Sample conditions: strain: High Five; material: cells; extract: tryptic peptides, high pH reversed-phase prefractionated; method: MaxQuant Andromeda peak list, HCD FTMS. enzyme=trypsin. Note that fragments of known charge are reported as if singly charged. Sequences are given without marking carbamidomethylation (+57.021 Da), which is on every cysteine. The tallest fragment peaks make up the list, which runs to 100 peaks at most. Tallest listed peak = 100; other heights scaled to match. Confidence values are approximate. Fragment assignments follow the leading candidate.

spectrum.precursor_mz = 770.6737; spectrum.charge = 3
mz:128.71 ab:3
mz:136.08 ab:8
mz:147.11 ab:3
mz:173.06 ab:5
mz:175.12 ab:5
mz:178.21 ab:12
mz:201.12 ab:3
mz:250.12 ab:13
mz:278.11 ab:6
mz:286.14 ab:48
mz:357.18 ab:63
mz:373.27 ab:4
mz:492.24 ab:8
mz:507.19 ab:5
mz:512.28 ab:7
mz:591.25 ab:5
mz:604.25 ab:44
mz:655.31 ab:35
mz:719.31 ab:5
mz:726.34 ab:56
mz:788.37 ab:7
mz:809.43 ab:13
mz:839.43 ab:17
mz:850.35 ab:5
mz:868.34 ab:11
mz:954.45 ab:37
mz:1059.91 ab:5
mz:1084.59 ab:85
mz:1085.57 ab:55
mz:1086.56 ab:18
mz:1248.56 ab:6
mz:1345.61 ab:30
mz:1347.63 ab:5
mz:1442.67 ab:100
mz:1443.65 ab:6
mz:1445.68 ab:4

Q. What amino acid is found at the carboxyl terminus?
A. That is arginine (R).

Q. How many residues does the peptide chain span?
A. Its length is 19 residues.

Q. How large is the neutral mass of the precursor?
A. The calculation (m/z − 1.00728) × 3 returns 2308.999 Da.

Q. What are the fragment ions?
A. 136.08 -> Imm-Y | 175.12 -> y1 | 250.12 -> a2 | 278.11 -> b2 | 492.24 -> y4 | 507.19 -> int. PYMD | 591.25 -> b5-H2O | 604.25 -> int. PPYMD | 655.31 -> y5 | 719.31 -> b6-H2O | 726.34 -> y6 | 839.43 -> y7 | 850.35 -> b7-H2O | 868.34 -> b7 | 954.45 -> y8 | 1248.56 -> y10 | 1345.61 -> y11 | 1442.67 -> y12

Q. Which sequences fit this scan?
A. NYTETQMPPYMDIAYTSER
Assignment confidence: 99%

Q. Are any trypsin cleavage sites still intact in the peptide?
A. Zero.

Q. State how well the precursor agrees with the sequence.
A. The calculated m/z equals 770.6733; accordingly, the error equals +0.5 ppm.

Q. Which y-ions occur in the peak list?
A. y1, y4, y5, y6, y7, y8, y10, y11 and y12.

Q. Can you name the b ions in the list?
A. b2 and b7.